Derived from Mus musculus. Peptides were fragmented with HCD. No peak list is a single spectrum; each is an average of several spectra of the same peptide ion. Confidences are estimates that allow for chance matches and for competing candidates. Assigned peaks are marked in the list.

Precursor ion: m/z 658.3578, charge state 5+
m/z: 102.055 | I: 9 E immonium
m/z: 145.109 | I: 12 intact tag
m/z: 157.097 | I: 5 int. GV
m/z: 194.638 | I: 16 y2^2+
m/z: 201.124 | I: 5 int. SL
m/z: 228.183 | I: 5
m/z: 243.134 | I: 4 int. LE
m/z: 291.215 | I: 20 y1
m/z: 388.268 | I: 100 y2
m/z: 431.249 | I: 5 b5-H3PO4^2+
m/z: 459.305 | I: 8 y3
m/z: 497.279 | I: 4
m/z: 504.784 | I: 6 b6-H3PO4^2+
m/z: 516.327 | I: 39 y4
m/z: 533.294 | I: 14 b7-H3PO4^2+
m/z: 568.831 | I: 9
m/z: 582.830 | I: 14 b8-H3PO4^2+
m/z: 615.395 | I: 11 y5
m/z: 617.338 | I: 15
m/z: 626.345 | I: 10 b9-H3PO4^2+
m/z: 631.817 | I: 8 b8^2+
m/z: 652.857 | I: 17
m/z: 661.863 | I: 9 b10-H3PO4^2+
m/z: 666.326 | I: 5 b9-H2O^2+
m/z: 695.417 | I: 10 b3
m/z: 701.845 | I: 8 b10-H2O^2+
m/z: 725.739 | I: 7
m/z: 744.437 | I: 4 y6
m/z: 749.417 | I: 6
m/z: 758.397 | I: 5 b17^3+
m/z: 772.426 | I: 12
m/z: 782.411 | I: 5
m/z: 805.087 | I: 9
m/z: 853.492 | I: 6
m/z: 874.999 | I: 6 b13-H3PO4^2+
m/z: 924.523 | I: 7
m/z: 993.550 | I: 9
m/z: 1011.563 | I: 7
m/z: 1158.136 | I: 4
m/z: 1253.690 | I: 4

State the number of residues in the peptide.
26 residues long.

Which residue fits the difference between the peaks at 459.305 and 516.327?
gap=57.022; residue=glycine (G); residue mass=57.021

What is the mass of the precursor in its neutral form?
The value is 3286.753 Da, the product of (m/z − 1.00728) and 5.

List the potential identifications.
(+144.10)-FK(+144.10)MPS(+79.97)FGVSAPGK(+144.10)PSLEASLEVGAPK(+144.10), 99%

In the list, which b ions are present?
b3, b8 and b17.

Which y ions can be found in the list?
y1, y2, y3, y4, y5 and y6.